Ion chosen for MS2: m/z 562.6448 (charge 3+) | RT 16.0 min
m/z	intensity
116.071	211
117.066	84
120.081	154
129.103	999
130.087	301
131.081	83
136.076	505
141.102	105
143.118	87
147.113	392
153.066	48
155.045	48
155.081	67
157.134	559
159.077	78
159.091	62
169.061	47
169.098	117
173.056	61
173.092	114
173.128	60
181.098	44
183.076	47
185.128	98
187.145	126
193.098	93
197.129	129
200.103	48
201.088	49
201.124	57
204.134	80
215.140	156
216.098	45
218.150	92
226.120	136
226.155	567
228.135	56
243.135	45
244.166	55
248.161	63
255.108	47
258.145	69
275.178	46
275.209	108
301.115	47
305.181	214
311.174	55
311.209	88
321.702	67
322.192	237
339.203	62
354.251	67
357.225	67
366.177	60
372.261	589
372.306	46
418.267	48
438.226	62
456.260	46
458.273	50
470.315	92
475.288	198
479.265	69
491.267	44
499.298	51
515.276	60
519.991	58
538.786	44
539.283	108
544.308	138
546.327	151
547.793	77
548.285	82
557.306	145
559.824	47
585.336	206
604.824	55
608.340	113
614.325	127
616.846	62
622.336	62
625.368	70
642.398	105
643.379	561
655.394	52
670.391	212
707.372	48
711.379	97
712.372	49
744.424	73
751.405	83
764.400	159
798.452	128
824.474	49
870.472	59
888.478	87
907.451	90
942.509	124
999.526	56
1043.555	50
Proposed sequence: AIDRTIQSGTPAGLSAK, confident, 99%
Calculated monoisotopic mass: 1684.9108 Da
Cleavages seen: 13 of 16
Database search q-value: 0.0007
Protein: Putative ATPase, AAA family (NITMOv2_0800, A0A0K2G8G9)
Position in protein: 509-525
Species: Nitrospira moscoviensis
Precursor neutral mass: 1684.913 Da
Residues the ladder does not order: A1-I2, D3-R4, S8-G9
Marked peaks: 147.113 y1, 218.150 y2, 305.181 y3, 418.267 y4, 475.288 y5, 546.327 y6, 643.379 y7, 322.192 y7++, 744.424 y8, 888.478 y10, 751.405 y15++, 185.128 b2, 456.260 b4, 557.306 b5, 670.391 b6, 798.452 b7, 942.509 b9, 1043.555 b10, 129.103 y1-H2O, 130.087 y1-NH3, 201.124 y2-NH3, 625.368 y7-H2O, 870.472 y10-H2O, 999.526 y11-NH3, 157.134 a2, 642.398 a6, 226.120 int PAG, 258.145 int GLS, 339.203 int PAGL, 499.298 int RTIQ

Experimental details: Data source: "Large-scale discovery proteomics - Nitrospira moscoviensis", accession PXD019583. The sample was prepared from Nitrospira moscoviensis. Recorded for this sample: strain: M-1; genome: NZ_CP011801.1; material: cells; medium: NOB mineral salts medium with nitrite; setting: membrane bioreactor, steady state; extract: membrane protein fraction (DDM solubilised). Digestion enzyme: trypsin. The peptides were measured on Q Exactive.